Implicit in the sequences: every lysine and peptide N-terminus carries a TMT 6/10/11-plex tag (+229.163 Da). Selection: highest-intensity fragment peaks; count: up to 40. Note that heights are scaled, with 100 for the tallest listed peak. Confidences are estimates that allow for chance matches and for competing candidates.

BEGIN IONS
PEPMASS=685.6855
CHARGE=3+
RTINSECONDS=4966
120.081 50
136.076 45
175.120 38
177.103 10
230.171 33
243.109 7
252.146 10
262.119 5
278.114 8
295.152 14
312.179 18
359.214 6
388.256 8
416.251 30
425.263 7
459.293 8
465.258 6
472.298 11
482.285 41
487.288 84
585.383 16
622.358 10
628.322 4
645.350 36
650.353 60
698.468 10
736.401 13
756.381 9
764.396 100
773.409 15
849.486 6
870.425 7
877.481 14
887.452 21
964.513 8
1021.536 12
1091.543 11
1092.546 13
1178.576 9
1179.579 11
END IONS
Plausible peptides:
1) WAYNLSGFNQYGLHR 0.99
Mods: only the fixed ones
Elemental formula: C93[13C]4H136N25[15N]O24
Calculated monoisotopic mass: 2054.0325 Da
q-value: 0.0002
Protein: Cytochrome b-c1 complex subunit 7 (UQCR-14, Q9VXI6)
Residues: 19-33
Matched peaks:
b4: 764.396
b2: 487.288
b3: 650.353
immonium F: 120.081
immonium Y: 136.076
y4: 482.285
y1: 175.120
y5: 645.350
intact tag: 230.171
b1: 416.251
y7: 887.452
y2: 312.179
y6: 773.409
b5: 877.481
y2-NH3: 295.152
a4: 736.401
y9 M+1: 1092.546
b7: 1021.536
y9: 1091.543
y10 M+1: 1179.579
a3: 622.358
y6-NH3: 756.381
y10: 1178.576
a2: 459.293
a1: 388.256
b6: 964.513
internal-YN: 278.114
internal-NQ: 243.109
y3: 425.263
y7-NH3: 870.425
y4-NH3: 465.258
a5: 849.486
internal-FN: 262.119
y5-NH3: 628.322

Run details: The analysed material came from Drosophila melanogaster. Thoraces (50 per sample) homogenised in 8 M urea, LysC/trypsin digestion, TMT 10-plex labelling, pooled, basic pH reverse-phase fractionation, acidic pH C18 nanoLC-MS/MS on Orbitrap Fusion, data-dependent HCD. The sample: run type: fraction series; strain: w1118; material: thorax (skeletal muscle), male; mixed conditions: age 1 week and 8 weeks; fraction: 15. The peptides come from proteins digested with trypsin. For these measurements the instrument was Orbitrap Fusion and fragmentation was done by HCD.